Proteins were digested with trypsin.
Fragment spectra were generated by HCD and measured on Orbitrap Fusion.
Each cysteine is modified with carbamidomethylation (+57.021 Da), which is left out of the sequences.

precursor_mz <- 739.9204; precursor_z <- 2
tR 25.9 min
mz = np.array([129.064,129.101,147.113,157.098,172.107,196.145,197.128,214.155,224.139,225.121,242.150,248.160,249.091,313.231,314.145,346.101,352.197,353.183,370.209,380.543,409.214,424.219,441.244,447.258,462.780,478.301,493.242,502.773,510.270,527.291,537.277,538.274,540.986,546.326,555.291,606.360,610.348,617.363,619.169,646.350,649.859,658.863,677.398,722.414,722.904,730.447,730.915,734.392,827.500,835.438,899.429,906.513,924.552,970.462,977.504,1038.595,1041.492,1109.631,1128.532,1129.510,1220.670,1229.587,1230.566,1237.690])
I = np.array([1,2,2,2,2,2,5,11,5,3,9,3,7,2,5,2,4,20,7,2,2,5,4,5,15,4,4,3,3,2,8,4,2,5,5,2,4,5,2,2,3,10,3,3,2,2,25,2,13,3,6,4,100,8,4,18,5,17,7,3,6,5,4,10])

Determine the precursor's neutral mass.
Computed: 1477.826 Da. Method: (m/z − 1.00728) × 2.

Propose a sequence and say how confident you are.
* QIQANPPLAVQATK 99%

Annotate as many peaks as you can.
mz,ion
129.10,y1-H2O+
147.11,y1+
214.16,a2+
224.14,b2-H2O+
225.12,b2-NH3+
242.15,b2+
248.16,y2+
314.15,internal QAN
352.20,b3-H2O+
353.18,b3-NH3+
370.21,b3+
424.22,b4-NH3+
441.24,b4+
447.26,y4+
462.78,y9++
478.30,internal PPLAV
527.29,a5+
537.28,b5-H2O+
546.33,y5+
555.29,b5+
606.36,internal PPLAVQ
610.35,y12-H2O++
617.36,y6+
730.45,y7+
730.92,precursor-H2O++
827.50,y8+
924.55,y9+
1038.60,y10+
1109.63,y11+
1220.67,y12-NH3+
1237.69,y12+

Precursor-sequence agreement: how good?
That is an error of +0.7 ppm, since the calculated m/z is 739.9199.

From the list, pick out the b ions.
b2, b3, b4 and b5.

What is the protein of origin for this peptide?
Putative enoyl-CoA hydratase echA8 (echA81, A0A0D8FXZ9), residues 197 to 210.